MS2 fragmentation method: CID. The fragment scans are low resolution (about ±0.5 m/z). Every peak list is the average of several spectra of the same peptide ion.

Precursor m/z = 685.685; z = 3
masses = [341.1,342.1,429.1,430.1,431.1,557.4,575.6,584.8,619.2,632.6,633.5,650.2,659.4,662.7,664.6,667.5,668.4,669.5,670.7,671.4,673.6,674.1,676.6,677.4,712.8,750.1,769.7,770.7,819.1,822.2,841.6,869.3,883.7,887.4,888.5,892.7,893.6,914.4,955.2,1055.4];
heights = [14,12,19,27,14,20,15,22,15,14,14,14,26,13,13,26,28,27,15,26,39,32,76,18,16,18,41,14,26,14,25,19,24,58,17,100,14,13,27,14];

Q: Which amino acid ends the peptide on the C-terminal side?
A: Lysine, K.

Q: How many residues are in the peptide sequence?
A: Peptide length = 19 residues.

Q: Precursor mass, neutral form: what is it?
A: 2054.033 Da, where the mass equals 3 times (m/z − 1.00728).

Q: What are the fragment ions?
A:
m/z 557.4: y5
m/z 671.4: y6 +N
m/z 887.4: y8 +SE
m/z 712.8: y13++
m/z 769.7: y14++ +I
m/z 819.1: y15++ +V
m/z 892.7: y16++ +F
m/z 1055.4: b10
m/z 584.8: b11++ +L
m/z 750.1: b14++ +SEN
m/z 955.2: b18++
m/z 888.5: y8 iso1

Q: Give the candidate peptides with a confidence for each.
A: DGVFVIADHTLSENPEALK
Assignment confidence: very strong, 99%

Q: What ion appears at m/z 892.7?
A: m/z 892.7 is identified as y16++, representing the last 16 residues (FVIADHTLSENPEALK), charge 2+.

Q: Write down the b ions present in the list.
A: b10, b11, b14 and b18.

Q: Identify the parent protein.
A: MAP kinase kinase kinase wis4 (wis4, O14299), residues 694 to 712.